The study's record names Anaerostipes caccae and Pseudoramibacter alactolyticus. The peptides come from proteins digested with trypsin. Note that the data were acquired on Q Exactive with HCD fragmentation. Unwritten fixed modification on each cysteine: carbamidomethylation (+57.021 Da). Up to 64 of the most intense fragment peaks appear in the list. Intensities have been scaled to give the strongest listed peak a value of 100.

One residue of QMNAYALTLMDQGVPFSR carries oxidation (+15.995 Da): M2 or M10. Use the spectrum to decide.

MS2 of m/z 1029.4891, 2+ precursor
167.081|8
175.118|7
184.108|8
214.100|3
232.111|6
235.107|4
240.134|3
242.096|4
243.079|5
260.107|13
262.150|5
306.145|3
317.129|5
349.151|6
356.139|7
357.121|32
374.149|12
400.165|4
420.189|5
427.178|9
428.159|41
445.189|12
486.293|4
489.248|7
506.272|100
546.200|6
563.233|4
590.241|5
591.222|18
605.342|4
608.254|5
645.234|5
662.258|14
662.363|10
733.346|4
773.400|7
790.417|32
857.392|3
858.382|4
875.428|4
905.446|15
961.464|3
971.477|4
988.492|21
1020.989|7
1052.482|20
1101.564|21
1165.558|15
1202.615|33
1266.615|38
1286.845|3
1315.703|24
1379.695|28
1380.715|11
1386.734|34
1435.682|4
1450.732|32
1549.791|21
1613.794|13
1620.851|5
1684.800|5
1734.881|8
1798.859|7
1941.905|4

Assigned site M10: QMNAYALTLM[Oxidation]DQGVPFSR. Putting the modification on M10 matches y11 at 1266.615, y12 at 1379.695 and y13 at 1450.732; putting it on M2 does not.

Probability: 99%
Labelled peaks: 175.118 [y1], 232.111 [a2], 235.107 [int(AY)], 242.096 [b2-H2O], 243.079 [b2-NH3], 260.107 [b2], 262.150 [y2], 306.145 [int(AYA)], 317.129 [int(MNA)], 349.151 [int(NAY)], 356.139 [b3-H2O], 357.121 [b3-NH3], 374.149 [b3], 420.189 [int(NAYA)], 427.178 [b4-H2O], 428.159 [b4-NH3], 445.189 [b4], 489.248 [y4-NH3], 506.272 [y4], 590.241 [b5-H2O], 591.222 [b5-NH3], 605.342 [y5], 608.254 [b5], 662.258 [b6-NH3], 662.363 [y6], 773.400 [y7-NH3], 790.417 [y7], 905.446 [y8], 988.492 [b9-H2O], 1020.989 [precursor-NH3++], 1052.482 [y9], 1101.564 [y10-CH4SO], 1165.558 [y10], 1202.615 [y11-CH4SO], 1266.615 [y11], 1315.703 [y12-CH4SO], 1379.695 [y12], 1386.734 [y13-CH4SO], 1450.732 [y13], 1549.791 [y14-CH4SO], 1613.794 [y14], 1734.881 [y16-CH4SO], 1798.859 [y16]